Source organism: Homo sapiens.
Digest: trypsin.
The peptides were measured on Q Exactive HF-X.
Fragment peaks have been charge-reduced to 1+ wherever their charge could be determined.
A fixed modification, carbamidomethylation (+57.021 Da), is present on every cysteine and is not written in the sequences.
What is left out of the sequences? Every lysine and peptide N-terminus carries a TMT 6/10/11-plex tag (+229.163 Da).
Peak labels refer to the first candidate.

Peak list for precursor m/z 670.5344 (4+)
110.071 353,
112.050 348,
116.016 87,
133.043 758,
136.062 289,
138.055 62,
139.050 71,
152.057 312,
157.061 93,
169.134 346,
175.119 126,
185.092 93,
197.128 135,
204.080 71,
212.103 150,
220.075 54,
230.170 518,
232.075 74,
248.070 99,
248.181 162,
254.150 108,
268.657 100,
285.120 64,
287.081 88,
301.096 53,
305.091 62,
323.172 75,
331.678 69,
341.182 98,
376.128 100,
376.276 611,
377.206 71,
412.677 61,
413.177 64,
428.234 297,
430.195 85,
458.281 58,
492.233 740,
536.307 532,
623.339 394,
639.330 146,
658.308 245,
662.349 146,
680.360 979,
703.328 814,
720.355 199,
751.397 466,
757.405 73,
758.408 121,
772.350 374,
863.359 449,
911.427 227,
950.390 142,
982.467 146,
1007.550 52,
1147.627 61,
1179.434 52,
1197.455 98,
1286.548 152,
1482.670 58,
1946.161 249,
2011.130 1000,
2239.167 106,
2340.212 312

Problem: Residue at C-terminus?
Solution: K (lysine).

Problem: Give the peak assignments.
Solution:
y1 +K 376.28
y2 +C 536.31
y2 2+ 268.66
y3 +S 623.34
y4 +G 680.36
y5 +A 751.40
y6 +C 911.43
y7 +A 982.47
y10 +GSC 1286.55
y12 +PV 1482.67
b1 +M(+15.99) 377.21
b2 +D 492.23
b4 +PN 703.33
b5 +C 863.36
b6 +S 950.39
b8 +CS 1197.46
y4-H2O 662.35
y4-H2O 2+ 331.68
b2-CH4SO 428.23
b4-CH4SO 639.33
b8-H2O 1179.43
int(PV-CO) 169.13
int(SP) 185.09
int(PV) 197.13
int(CA-CO) 204.08
int(PN) 212.10
int(CS-CO) 220.08
int(CA) 232.08
int(CS) 248.07
int(PVG) 254.15
int(GSC-H2O) 287.08
int(GSC) 305.09
int(SPVG) 341.18
int(GSCA) 376.13
immonium C(cam) 133.04
cleaved tag 230.17

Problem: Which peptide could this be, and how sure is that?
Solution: M(+15.99)DPNCSCSPVGSCACAGSCK
Reliability: 99%
Next best: none

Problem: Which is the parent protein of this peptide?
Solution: Metallothionein-1X (MT1X, P80297), residues 1 to 20.

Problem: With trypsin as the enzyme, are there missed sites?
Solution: There are none.

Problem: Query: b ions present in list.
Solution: b1, b2, b4, b5, b6 and b8.

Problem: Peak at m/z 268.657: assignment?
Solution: m/z: 268.657 | Ion: y2 2+ | Description: the last 2 residues (CK), charge 2+